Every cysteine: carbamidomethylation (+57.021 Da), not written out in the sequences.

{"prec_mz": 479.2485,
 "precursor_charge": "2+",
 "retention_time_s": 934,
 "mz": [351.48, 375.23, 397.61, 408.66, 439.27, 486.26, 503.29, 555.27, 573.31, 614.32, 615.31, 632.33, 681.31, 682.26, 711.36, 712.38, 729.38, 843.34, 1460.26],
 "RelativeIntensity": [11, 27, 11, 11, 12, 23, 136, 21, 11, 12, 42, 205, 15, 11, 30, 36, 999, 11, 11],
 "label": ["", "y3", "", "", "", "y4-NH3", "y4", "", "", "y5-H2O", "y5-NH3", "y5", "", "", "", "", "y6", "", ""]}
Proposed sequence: DLPEQVTR
Probability: 99%
Chemical formula: C40H68N12O15
Monoisotopic mass: 956.4927 Da
Matched intensity: 88%
Source protein: Phosphatidate cytidylyltransferase, mitochondrial (PDIGIT_LOCUS3669, A0A9W4U938)

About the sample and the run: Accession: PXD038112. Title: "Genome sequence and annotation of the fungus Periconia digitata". The sample derives from Periconia digitata. Digestion enzyme: trypsin. Spectra were acquired on timsTOF Pro.